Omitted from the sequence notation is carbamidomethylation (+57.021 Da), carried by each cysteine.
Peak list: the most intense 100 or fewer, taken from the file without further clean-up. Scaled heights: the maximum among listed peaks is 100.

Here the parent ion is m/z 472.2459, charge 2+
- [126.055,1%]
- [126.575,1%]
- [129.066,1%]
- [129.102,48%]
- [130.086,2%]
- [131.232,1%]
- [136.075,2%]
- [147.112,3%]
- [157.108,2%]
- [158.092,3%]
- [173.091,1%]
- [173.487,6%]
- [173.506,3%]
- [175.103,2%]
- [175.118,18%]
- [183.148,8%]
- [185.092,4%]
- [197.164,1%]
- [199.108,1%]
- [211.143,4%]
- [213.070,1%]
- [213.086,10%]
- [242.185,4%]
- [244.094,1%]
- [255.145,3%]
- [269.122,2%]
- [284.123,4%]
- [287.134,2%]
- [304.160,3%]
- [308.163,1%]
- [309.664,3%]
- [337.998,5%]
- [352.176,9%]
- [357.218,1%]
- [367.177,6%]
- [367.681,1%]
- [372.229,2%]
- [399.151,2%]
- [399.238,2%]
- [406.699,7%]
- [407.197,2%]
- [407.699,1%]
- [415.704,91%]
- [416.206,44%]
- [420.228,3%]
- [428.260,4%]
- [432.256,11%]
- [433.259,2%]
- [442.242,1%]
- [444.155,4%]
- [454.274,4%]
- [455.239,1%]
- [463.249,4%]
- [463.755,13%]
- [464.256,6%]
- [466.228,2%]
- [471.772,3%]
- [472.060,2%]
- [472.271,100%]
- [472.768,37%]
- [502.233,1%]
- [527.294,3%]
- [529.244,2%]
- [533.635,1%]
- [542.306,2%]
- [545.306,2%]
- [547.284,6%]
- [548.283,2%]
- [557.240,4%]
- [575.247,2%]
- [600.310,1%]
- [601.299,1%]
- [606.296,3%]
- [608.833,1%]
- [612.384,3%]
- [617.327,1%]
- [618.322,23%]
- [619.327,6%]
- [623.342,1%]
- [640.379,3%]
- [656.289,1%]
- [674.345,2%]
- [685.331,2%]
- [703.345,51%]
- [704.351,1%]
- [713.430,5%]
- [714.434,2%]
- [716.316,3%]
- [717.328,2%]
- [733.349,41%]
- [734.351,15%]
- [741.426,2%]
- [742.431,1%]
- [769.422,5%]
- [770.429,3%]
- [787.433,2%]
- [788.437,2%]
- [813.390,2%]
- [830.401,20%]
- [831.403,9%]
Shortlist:
1. IPDKEEGR 65%
2. IPKDEEGR 10%
Two adjacent residues could be the other way round.
Annotation under the best match: 157.108 = y1-H2O | 158.092 = y1-NH3 | 175.118 = y1 | 183.148 = a2 | 185.092 = int(PD-CO) | 211.143 = b2 | 213.086 = int(PD) | 308.163 = b3-H2O | 309.664 = y5²⁺ | 367.177 = y6²⁺ | 367.681 = y6²⁺ iso1 | 406.699 = y7-H2O²⁺ | 407.197 = y7-H2O²⁺ iso1 | 407.699 = y7-H2O²⁺ iso2 | 415.704 = y7²⁺ | 416.206 = y7²⁺ iso1 | 600.310 = y5-H2O | 601.299 = y5-NH3 | 618.322 = y5 | 619.327 = y5 iso1 | 656.289 = int(PDKEEG) | 716.316 = y6-NH3 | 733.349 = y6 | 734.351 = y6 iso1 | 830.401 = y7 | 831.403 = y7 iso1

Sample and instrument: The sample originates from Mus musculus. The study asks why tumor-associated macrophages cross-present antigens poorly, linking this to hyperactive lysosomal cysteine protease activity, and tests a lysosome-targeted DNA nanodevice (E64-DNA) that inhibits these proteases in mouse tumor models. Proteomics compared whole-cell lysates of M1 and M2 bone marrow-derived macrophages and sorted M1-like and M2-like tumor-associated macrophages. Digestion of the proteins employed trypsin. The instrument was Orbitrap Fusion Lumos, and the fragmentation method was HCD.